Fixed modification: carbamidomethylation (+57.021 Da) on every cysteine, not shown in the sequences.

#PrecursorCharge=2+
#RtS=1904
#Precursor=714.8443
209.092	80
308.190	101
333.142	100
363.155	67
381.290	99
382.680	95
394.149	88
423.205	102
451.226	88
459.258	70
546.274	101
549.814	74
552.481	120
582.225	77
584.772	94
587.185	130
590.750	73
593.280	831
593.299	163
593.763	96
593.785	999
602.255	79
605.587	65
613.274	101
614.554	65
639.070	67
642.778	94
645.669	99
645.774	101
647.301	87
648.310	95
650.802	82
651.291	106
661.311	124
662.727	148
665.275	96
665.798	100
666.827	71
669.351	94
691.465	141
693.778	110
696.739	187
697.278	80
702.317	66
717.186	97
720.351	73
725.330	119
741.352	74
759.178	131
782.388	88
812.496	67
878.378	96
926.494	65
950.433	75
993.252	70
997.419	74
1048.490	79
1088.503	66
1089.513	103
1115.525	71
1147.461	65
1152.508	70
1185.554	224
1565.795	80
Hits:
1) KDPPLCAWEANK | highly likely
Modified residues: only the fixed ones
Formula: C63H97N17O19S
Calculated monoisotopic mass: 1427.6867 Da
Precursor error: -8.9 ppm
Cleavages seen: 6 of 11
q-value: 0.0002
Termini: one end was not made by the enzyme
Order not fixed by the main ion series: P4-L5, C6-A7, W8-A10, N11-K12
Peaks accounted for: 584.772 [b10 2+]; 593.299 [y10 2+]; 647.301 [y5]; 650.802 [y11 2+]; 782.388 [b7]; 878.378 [y7]; 950.433 [b8-H2O]; 1088.503 [y9]; 1185.554 [y10]

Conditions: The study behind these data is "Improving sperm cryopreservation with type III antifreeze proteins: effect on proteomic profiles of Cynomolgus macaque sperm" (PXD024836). Sample conditions: organism: Macaca fascicularis; material: sperm. Proteolysis was carried out with trypsin. Data were collected on timsTOF Pro.